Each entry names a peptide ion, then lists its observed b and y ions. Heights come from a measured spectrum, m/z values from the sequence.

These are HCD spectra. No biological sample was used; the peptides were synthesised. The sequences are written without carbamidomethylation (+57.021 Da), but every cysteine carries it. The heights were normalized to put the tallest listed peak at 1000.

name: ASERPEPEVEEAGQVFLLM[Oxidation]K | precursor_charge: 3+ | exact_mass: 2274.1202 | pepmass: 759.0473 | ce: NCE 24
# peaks
147.11/218 = y1
159.08/21 = b2
294.15/398 = y2
383.73/19 = y6++
384.19/37 = b7++
407.23/413 = y3
444.22/118 = b4
447.76/49 = y7++
448.71/182 = b8++
476.27/62 = y8++
498.24/398 = b9++
511.79/75 = y9++
520.32/435 = y4
562.76/587 = b10++
576.31/58 = y10++
627.29/1000 = b11++
640.83/46 = y11++
662.80/528 = b12++
667.38/862 = y5
670.32/334 = b6
690.37/23 = y12++
691.32/196 = b13++
755.34/511 = b14++
766.45/560 = y6
767.37/26 = b7
803.41/29 = y14++
804.88/469 = b15++
878.41/161 = b16++
894.51/199 = y7
896.41/588 = b8
934.95/111 = b17++
951.53/924 = y8
991.50/48 = b18++
995.48/526 = b9
1022.57/365 = y9
1059.03/14 = y18++
1065.01/28 = b19++
1124.52/274 = b10
1151.61/188 = y10
1253.56/182 = b11
1280.66/112 = y11
1324.60/86 = b12
1381.62/67 = b13
1509.68/23 = b14

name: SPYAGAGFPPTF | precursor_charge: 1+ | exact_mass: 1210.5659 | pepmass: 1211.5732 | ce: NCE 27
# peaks
166.09/4 = y1
185.09/5 = b2
267.13/12 = y2
348.16/10 = b3
364.19/46 = y3
419.19/15 = b4
461.24/1000 = y4
476.21/12 = b5
547.25/31 = b6
604.27/71 = b7
608.31/25 = y5
736.37/8 = y7
751.34/204 = b8
793.39/12 = y8
848.39/24 = b9
864.43/5 = y9
1027.49/5 = y10
1046.49/19 = b11

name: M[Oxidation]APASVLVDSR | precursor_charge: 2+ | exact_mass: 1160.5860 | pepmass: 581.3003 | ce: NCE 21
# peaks
175.12/9 = y1
219.08/659 = b2
262.15/94 = y2
316.13/23 = b3
377.18/69 = y3
387.17/63 = b4
472.26/1000 = y9++
474.20/30 = b5
476.25/76 = y4
507.78/15 = y10++
573.27/63 = b6
589.33/132 = y5
686.35/34 = b7
688.40/58 = y6
775.43/88 = y7
785.42/41 = b8
846.47/26 = y8
900.45/25 = b9
943.52/689 = y9
1014.56/18 = y10

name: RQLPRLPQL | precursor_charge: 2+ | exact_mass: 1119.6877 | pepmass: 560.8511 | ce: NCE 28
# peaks
132.10/217 = y1
326.21/353 = b5++
357.21/1000 = y3
382.75/364 = b6++
398.25/235 = b3
495.30/537 = b4
651.40/231 = b5
723.45/406 = y6
836.54/326 = y7
964.59/982 = y8

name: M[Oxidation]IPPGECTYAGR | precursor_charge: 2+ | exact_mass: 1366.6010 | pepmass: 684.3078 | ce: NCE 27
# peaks
175.12/3 = y1
261.13/47 = b2
358.18/9 = b3
505.72/49 = y9++
554.25/1000 = y10++
727.32/5 = y6
913.38/9 = y8
1010.44/53 = y9
1107.49/249 = y10

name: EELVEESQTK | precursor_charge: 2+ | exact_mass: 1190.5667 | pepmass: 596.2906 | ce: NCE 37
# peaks
147.11/80 = y1
248.16/317 = y2
259.09/928 = b2
372.18/160 = b3
376.22/105 = y3
463.25/495 = y4
471.24/27 = b4
592.29/381 = y5
721.34/1000 = y6
820.40/513 = y7
933.49/206 = y8
1062.53/10 = y9

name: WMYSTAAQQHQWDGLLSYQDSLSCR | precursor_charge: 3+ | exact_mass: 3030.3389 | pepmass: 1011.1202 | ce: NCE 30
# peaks
175.12/124 = y1
318.13/649 = b2
335.15/110 = y2
422.18/217 = y3
433.20/37 = y7++
481.19/141 = b3
535.27/46 = y4
622.30/751 = y5
737.32/414 = y6
850.39/41 = y14++
865.38/452 = y7
1028.45/469 = y8
1115.48/1000 = y9
1146.53/183 = y19++
1182.05/153 = y20++
1228.56/492 = y10
1232.57/104 = y21++
1276.09/348 = y22++
1349.11/126 = b23++
1357.62/327 = y23++
1398.67/484 = y12
1423.14/45 = y24++
1513.70/206 = y13
1699.77/69 = y14

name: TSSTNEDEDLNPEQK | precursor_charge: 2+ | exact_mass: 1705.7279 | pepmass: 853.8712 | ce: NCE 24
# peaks
147.11/65 = y1
189.09/73 = b2
275.17/89 = y2
276.12/13 = b3
377.17/26 = b4
404.21/26 = y3
491.21/40 = b5
501.27/1000 = y4
608.77/3 = y10++
615.31/288 = y5
620.25/76 = b6
665.79/26 = y11++
716.32/47 = y12++
728.39/95 = y6
735.28/50 = b7
759.83/145 = y13++
803.35/35 = y14++
843.42/167 = y7
864.32/37 = b8
972.46/107 = y8
979.35/58 = b9
1087.49/296 = y9
1092.43/63 = b10
1206.48/167 = b11
1216.53/141 = y10
1303.53/4 = b12
1330.58/156 = y11
1431.62/50 = y12
1518.66/39 = y13
1560.63/15 = b14

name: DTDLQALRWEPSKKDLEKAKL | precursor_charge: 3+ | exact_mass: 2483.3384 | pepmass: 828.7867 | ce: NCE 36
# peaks
132.10/31 = y1
217.08/319 = b2
260.20/548 = y2
331.23/183 = y3
332.11/1000 = b3
445.19/163 = b4
459.33/187 = y4
472.79/43 = y8++
536.84/48 = y9++
573.25/47 = b5
580.36/25 = y10++
588.37/64 = y5
628.88/166 = y11++
644.29/71 = b6
816.48/118 = y7
834.94/50 = b14++
864.49/49 = y14++
892.45/62 = b15++
913.47/120 = b8
944.58/113 = y8
948.99/36 = b16++
956.55/99 = y16++
1013.52/75 = b17++
1020.58/112 = y17++
1077.13/43 = y18++
1099.55/83 = b9
1113.08/70 = b19++
1134.64/39 = y19++
1159.70/26 = y10
1228.60/243 = b10
1256.76/57 = y11

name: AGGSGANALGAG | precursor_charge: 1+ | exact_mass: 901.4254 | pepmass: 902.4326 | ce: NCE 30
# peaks
129.07/25 = b2
147.08/23 = y2
186.09/153 = b3
204.10/34 = y3
273.12/92 = b4
317.18/107 = y4
330.14/224 = b5
388.22/48 = y5
401.18/408 = b6
502.26/86 = y6
515.22/463 = b7
586.26/1000 = b8
630.32/16 = y8
699.34/406 = b9
717.35/20 = y9
756.36/172 = b10
774.37/53 = y10
827.40/154 = b11

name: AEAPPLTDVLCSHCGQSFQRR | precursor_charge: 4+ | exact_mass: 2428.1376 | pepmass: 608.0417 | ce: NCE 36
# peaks
175.12/229 = y1
201.09/726 = b2
272.12/67 = b3
439.73/65 = y7++
519.75/195 = y8++
588.28/254 = y9++
617.62/70 = y15+++
631.79/406 = y10++
687.66/149 = y17+++
711.81/605 = y11++
720.01/187 = y18+++
768.35/472 = y12++
817.89/599 = y13++
875.40/382 = y14++
925.92/1000 = y15++
982.46/361 = y16++
1030.99/502 = y17++